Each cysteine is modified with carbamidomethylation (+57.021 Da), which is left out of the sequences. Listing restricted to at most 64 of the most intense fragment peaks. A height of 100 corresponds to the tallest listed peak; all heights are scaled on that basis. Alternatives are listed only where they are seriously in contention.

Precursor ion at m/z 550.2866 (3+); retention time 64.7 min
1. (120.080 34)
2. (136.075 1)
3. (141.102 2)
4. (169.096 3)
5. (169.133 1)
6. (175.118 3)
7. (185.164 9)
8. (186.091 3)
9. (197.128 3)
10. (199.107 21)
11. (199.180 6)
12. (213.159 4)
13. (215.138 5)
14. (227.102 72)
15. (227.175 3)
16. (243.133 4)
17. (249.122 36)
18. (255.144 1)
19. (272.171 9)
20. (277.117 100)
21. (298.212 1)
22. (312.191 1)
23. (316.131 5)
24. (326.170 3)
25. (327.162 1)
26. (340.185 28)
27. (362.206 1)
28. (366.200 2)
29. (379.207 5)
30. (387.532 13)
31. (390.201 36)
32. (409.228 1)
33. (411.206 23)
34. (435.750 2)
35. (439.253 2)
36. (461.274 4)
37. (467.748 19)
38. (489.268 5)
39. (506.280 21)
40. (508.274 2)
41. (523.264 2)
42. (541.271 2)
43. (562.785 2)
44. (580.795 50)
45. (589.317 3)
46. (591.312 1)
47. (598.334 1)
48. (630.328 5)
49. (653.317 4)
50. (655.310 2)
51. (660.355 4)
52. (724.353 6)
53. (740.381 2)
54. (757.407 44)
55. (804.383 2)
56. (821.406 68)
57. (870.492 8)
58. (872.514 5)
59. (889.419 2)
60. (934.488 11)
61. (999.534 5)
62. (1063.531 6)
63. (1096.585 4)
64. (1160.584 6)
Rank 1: FEIVPELPAM(+15.99)PHPR (near certain, 99%)
PTMs: oxidation on M10 | Theoretical neutral mass: 1647.8443 Da | Error: -3.8 ppm | Share of listed intensity explained: 94% | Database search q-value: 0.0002 | Protein: Putative CRISPR-associated exonuclease, Cas4 family (NVIE_027860, A0A060HNL8) | Location: 104-117 | Protein's organism: Nitrososphaera viennensis | Residues whose order the peaks leave open: F1-E2
Peak labels:
y1 175.118
y2 272.171
y3 409.228
y4 506.280
y5 653.317
y5 2+ 327.162
y6 724.353
y7 821.406
y7 2+ 411.206
y8 934.488
y8 2+ 467.748
y9 1063.531
y10 1160.584
y10 2+ 580.795
y11 2+ 630.328
b2 277.117
b3 390.201
b4 489.268
y2-NH3 255.144
y5-CH4SO 589.317
y6-CH4SO 660.355
y7-CH4SO 757.407
y7-NH3 804.383
y7-CH4SO 2+ 379.207
y8-CH4SO 870.492
y8-CH4SO 2+ 435.750
y9-CH4SO 999.534
y9-H2O 2+ 523.264
y10-CH4SO 1096.585
y11-CH4SO 2+ 598.334
a2 249.122
a3 362.206
a4 461.274
int PA-CO 141.102
int PA 169.096
int VP-CO 169.133
int IV-CO 185.164
int VP 197.128
int PE-CO 199.107
int IV 213.159
int EI-CO 215.138
int PE 227.102
int EI 243.133
int PAM(+15.99) 316.131
int VPE 326.170
int PEL 340.185
int EIVP 439.253
int PELPA 508.274
int PELPAM(+15.99) 655.310
Imm-F 120.080

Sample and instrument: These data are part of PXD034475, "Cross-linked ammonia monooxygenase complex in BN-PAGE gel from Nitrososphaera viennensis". Origin (species): Nitrososphaera viennensis EN76. Sample details: strain: EN76; material: membrane protein complex (ammonia monooxygenase band); treatment: DSSO cross-linking; medium: freshwater medium with ammonium chloride and pyruvate, continuous culture; extract: DDM membrane extract, BN-PAGE band 7. Enzymatic digestion was performed using trypsin. MS instrument: Q Exactive HF | fragmentation: HCD.